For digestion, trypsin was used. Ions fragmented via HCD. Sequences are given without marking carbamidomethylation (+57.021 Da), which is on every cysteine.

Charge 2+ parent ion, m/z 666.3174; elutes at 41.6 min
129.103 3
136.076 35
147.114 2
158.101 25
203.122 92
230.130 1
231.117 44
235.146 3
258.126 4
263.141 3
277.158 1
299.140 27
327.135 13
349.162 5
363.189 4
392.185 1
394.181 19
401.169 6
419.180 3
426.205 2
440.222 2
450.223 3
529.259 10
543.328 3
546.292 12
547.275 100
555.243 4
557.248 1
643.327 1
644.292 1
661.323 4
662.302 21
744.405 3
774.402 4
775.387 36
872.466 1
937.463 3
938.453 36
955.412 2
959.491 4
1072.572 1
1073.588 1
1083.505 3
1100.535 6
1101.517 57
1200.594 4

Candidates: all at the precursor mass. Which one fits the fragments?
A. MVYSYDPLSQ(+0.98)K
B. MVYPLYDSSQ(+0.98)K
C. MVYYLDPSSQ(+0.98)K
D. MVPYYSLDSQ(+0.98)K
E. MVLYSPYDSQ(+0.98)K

Choose C, MVYYLDPSSQ(+0.98)K.

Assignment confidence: 99%
Annotated peaks: y(1)-18 (129.103), immonium Y (136.076), y(1) (147.114), a(2) (203.122), b(2) (231.117), int(VY-28) (235.146), int(VY) (263.141), int(YL) (277.158), int(YY-28) (299.140), int(YY) (327.135), y(3) (363.189), int(YLD) (392.185), b(3) (394.181), int(PSSQ(+0.98)) (401.169), int(VYY) (426.205), int(YYL) (440.222), y(4) (450.223), y(5)-18 (529.259), y(5) (547.275), b(4) (557.248), y(6)-18 (644.292), y(6) (662.302), y(7) (775.387), y(8) (938.453), y(9)-18 (1083.505), y(9) (1101.517), y(10) (1200.594)